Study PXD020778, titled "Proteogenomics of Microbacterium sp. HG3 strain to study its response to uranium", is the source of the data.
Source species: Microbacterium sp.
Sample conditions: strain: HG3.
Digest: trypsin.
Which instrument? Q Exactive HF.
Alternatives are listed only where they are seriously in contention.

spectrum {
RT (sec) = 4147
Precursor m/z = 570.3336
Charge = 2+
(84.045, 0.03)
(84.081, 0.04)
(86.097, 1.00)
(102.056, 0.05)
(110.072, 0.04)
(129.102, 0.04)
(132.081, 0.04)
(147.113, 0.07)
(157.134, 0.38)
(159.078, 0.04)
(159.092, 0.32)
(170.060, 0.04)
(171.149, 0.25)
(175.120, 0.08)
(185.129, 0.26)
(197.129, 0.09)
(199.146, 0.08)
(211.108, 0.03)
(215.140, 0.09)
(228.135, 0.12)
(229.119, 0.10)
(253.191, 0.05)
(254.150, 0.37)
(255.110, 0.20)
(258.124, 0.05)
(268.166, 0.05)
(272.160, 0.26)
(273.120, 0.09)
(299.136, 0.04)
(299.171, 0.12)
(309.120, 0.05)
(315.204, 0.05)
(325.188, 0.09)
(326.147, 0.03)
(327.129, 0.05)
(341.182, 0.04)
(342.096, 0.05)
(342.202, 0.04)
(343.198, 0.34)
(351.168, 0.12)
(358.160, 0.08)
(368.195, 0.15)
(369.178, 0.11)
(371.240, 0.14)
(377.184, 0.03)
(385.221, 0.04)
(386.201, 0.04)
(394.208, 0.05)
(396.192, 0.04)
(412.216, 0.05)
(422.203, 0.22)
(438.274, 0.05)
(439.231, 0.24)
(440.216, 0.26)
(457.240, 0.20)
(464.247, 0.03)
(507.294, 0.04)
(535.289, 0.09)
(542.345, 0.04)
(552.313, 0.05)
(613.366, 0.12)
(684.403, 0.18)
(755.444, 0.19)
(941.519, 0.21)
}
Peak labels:
| m/z | ion |
|---|---|
| 175.120 | y1 +R |
| 371.240 | y3 +PV |
| 613.366 | y5 +LE |
| 684.403 | y6 +A |
| 755.444 | y7 +A |
| 941.519 | y8 +W |
| 199.146 | b2 +VV |
| 385.221 | b3 +W |
| 171.149 | a2 |
| 84.045 | immonium E-H2O |
| 86.097 | immonium L/I |
| 102.056 | immonium E |
| 159.092 | immonium W |
Best candidate: VVWAALEPVR
Match probability: 0.99
Mods: none
Chemical formula: C54H86N14O13
Theoretical neutral mass: 1138.6499 Da
Intensity explained: 34%
Cleavages seen: 6 of 9
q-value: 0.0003
Observed mass: 1138.653 Da